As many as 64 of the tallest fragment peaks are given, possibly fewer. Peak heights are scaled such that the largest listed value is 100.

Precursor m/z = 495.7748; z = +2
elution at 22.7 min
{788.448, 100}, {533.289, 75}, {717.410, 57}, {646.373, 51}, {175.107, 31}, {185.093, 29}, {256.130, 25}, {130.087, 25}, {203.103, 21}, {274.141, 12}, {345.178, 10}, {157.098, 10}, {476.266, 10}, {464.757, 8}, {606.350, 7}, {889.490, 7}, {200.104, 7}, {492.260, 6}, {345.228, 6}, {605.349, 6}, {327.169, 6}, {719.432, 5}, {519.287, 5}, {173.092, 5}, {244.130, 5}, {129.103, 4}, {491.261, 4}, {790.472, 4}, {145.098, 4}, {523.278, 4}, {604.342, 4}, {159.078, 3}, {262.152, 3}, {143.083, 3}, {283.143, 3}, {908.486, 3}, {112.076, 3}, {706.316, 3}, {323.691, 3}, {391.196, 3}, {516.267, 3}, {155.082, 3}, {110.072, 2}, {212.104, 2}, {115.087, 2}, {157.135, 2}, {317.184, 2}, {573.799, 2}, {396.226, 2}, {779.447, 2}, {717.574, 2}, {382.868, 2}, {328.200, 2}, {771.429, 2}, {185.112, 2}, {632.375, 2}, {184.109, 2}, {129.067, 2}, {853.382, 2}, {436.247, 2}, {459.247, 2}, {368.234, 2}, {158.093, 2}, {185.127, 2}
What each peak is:
y3: 345.228
y4: 476.266
y5: 533.289
y6: 646.373
y6(2+): 323.691
y7: 717.410
y8: 788.448
y9: 889.490
b2: 203.103
b3: 274.141
b4: 345.178
y1-NH3: 158.093
y3-NH3: 328.200
y5-NH3: 516.267
y8-NH3: 771.429
y9-H2O(2+): 436.247
b2-H2O: 185.093
b3-H2O: 256.130
b4-H2O: 327.169
a2: 175.107
a4: 317.184
int AA-CO: 115.087
int AA: 143.083
int TA-CO: 145.098
int TA-H2O: 155.082
int TA: 173.092
int TAA: 244.130
Proposed sequence: TTAALGMGLR
Posterior probability: 99%
Calculated mass: 989.5328 Da; Bond coverage: 7 of 9; Order not shown by the fragments: G8-R10

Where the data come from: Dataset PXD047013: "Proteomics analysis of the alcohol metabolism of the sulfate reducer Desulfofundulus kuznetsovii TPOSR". Species sampled: Desulfofundulus sp. TPOSR. The sample: strain: TPOSR (DSM 110707); genome: GCF_011393055.1; material: cells; treatment: lactate (20 mM) as electron donor; time: mid-exponential phase. Protein cleavage by trypsin. The instrument in this experiment was Orbitrap Exploris 480; ions were fragmented by HCD.